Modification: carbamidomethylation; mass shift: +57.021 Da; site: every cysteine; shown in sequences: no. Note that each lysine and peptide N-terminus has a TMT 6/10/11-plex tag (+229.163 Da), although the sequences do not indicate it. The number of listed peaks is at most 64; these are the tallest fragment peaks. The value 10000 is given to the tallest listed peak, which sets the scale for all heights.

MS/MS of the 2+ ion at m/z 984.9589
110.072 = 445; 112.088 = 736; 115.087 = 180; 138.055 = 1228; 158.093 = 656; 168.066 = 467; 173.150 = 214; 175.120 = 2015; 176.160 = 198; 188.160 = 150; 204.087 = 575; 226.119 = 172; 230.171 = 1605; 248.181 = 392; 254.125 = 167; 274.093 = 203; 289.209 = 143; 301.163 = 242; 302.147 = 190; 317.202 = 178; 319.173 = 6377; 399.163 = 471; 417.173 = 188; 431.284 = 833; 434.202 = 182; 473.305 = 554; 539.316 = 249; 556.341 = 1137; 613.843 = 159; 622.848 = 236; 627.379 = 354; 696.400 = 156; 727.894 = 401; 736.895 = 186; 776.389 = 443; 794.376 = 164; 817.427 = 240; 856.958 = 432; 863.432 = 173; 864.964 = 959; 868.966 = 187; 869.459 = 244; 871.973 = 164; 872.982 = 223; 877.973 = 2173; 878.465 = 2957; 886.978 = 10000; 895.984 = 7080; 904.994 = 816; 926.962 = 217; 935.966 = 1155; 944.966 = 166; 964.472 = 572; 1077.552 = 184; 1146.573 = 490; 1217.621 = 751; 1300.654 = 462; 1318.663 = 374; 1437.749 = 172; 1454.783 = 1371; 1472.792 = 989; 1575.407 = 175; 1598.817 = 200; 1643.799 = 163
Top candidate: SRT[Phospho]AS[Phospho]LTSAASIDGSR - 80%; alternatively S[Phospho]RTAS[Phospho]LTSAASIDGSR - 20%
Too few site-determining ions to place the modification firmly.
Species: Mus musculus; Precursor neutral mass: 1967.903 Da
Labelled peaks, assuming the first: 112.09 imm R-NH3 | 158.09 y1-NH3 | 175.12 y1 | 230.17 tag ion | 289.21 a1 | 301.16 y3-H2O | 302.15 y3-NH3 | 317.20 b1 | 319.17 y3 | 417.17 y4-NH3 | 434.20 y4 | 473.31 b2 | 556.34 b3-H3PO4 | 627.38 b4-H3PO4 | 776.39 y8 | 794.38 b5-H3PO4 | 863.43 y9 | 935.97 p-H3PO4++ | 964.47 y10 | 1077.55 y11 | 1146.57 y12-H3PO4 | 1217.62 y13-H3PO4 | 1437.75 b12-H3PO4

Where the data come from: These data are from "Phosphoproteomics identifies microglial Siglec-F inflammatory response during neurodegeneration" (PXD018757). The origin of the sample is Mus musculus. Sample conditions: method: TMT labelled, phosphopeptide enrichment, LC-MS/MS. Digestion was done with trypsin. Peptides were fragmented with HCD.